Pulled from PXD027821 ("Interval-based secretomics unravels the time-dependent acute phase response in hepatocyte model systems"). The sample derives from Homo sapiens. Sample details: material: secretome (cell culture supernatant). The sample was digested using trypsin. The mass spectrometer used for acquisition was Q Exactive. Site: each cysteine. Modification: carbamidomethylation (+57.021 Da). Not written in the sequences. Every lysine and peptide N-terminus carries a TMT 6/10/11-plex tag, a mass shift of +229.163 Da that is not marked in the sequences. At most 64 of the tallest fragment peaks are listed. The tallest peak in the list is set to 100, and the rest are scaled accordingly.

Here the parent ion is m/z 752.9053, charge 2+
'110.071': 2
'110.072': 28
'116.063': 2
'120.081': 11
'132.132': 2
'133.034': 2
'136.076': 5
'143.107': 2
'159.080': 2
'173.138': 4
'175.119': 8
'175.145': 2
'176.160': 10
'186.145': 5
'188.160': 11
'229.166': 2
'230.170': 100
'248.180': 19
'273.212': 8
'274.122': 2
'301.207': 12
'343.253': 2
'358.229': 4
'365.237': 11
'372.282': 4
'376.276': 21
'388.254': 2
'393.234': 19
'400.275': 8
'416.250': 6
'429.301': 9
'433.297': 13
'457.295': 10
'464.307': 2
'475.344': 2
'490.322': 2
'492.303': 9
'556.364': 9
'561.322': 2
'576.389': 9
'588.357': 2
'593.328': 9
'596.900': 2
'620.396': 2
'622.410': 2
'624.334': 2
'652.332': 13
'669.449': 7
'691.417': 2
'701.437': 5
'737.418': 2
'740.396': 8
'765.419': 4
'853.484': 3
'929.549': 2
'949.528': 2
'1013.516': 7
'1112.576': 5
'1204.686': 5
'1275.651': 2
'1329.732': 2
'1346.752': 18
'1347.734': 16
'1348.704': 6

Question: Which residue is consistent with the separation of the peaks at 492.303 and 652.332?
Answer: The distance between the peaks is 160.029, which fits the residue mass of cysteine (C) with carbamidomethylation, 160.031.

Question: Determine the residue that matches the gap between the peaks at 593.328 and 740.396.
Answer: The gap comes to 147.068. The residue that fits is phenylalanine (F), residue mass 147.068.

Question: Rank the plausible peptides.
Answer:
1) YVCLFCGK, 99%

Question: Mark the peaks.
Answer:
120.081 imm F
136.076 imm Y
230.170 cleaved tag
365.237 a(1)
376.276 y(1)
393.234 b(1)
433.297 y(2)
464.307 a(2)
492.303 b(2)
593.328 y(3)
624.334 a(3)
652.332 b(3)
737.418 a(4)
740.396 y(4)
765.419 b(4)
853.484 y(5)
1013.516 y(6)
1112.576 y(7)